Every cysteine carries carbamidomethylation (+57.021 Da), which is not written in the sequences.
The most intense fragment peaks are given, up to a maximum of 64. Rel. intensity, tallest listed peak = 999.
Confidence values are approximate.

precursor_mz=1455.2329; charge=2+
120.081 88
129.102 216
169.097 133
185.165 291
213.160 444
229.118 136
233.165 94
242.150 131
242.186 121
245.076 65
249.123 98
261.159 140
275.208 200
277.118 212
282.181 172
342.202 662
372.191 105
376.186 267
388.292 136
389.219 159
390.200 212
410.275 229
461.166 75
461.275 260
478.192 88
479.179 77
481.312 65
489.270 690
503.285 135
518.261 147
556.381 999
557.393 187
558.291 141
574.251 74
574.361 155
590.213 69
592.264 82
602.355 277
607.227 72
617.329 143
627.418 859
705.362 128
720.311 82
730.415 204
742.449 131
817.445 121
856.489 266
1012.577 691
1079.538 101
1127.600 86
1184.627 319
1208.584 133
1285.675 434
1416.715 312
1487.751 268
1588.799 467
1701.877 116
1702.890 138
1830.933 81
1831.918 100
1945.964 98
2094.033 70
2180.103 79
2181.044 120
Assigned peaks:
- F immonium, 120.081
- y1-H2O, 129.102
- internal AP, 169.097
- a2, 185.165
- b2, 213.160
- internal VE, 229.118
- internal FL-CO, 233.165
- internal LQ, 242.150
- internal LK, 242.186
- internal DE, 245.076
- internal EF-CO, 249.123
- internal FL, 261.159
- y2, 275.208
- internal EF, 277.118
- internal PAL, 282.181
- b3, 342.202
- internal EFL-H2O, 372.191
- internal VEF, 376.186
- y3, 388.292
- internal FLQ, 389.219
- internal EFL, 390.200
- internal PALK, 410.275
- a4, 461.275
- internal QSFD, 478.192
- internal SFDE, 479.179
- b4, 489.270
- internal EFLQ, 518.261
- y5, 556.381
- a5, 574.361
- b5, 602.355
- y6, 627.418
- b6, 730.415
- y7, 742.449
- b7, 817.445
- y8, 856.489
- y10, 1012.577
- b9, 1079.538
- y11, 1127.600
- y12, 1184.627
- b10, 1208.584
- y13, 1285.675
- y14, 1416.715
- y15, 1487.751
- y16, 1588.799
- y17, 1701.877
- y17 iso1, 1702.890
- y18, 1830.933
- y19, 1945.964
Proposed peptide: IVEFLQSFDEITAMTGDGVNDAPALKK (secure)
Elemental formula: C129H205N31O43S; Monoisotopic mass: 2908.4528 Da; Explained intensity: 88%; Cleavages seen: 22 of 26; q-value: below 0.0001; Protein match: Sarcoplasmic/endoplasmic reticulum calcium ATPase 2 (Atp2a2, O55143); Position in protein: 686-712; Species: Mus musculus

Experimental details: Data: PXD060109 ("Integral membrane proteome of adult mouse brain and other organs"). Sample origin: Mus musculus. Sample conditions: genotype: wild type; material: heart; extract: integral membrane fraction (carbonate-extracted); time: adult. Enzyme: trypsin.